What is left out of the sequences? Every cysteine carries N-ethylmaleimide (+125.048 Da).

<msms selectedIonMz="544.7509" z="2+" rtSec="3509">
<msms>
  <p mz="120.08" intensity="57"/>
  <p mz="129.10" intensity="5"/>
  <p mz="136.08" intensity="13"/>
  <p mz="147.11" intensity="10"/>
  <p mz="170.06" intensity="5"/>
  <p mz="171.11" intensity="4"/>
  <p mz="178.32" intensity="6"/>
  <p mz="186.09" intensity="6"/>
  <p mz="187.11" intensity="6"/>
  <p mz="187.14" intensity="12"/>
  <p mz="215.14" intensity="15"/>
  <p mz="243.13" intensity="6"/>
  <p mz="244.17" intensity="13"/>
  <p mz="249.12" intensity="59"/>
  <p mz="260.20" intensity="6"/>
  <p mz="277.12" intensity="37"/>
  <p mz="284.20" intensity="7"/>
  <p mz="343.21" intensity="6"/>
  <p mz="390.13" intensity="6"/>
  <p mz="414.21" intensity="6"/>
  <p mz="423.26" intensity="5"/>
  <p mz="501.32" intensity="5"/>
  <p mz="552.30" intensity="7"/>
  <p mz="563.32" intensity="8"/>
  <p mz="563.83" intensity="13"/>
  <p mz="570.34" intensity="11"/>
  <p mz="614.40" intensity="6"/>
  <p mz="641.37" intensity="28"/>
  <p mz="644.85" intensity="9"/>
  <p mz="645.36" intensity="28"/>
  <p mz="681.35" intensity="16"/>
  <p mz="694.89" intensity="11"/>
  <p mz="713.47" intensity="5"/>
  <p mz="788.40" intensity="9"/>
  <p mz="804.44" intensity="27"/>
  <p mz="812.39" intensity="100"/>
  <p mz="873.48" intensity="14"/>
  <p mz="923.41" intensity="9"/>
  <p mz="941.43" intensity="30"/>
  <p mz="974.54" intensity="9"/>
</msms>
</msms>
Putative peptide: FEMEEYLK
Posterior probability: 99%
Next best: none found
Molecular formula: C50H73N9O16S | Calculated monoisotopic mass: 1087.4896 Da | Mass error: -2.2 ppm | Matched intensity: 57% | Backbone bonds with an ion: 7 of 7 | Taxon: Rhodotorula toruloides | Precursor neutral mass: 1087.487 Da | Stretches of unproven order: none
Labelled peaks:
120.08 F immonium
129.10 y_1-H2O
136.08 Y immonium
147.11 y_1
249.12 a_2
260.20 y_2
277.12 b_2
390.13 EME internal
423.26 y_3
552.30 y_4
681.35 y_5
812.39 y_6
923.41 y_7-H2O
941.43 y_7

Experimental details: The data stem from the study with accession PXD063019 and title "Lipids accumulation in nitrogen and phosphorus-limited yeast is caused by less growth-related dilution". Species in the dataset: Yarrowia lipolytica and Rhodotorula toruloides. The sample: strain: IFO0880; material: cells; method: label-free data-dependent acquisition, Orbitrap Fusion Lumos. The digesting enzyme was trypsin. Fragmentation: HCD.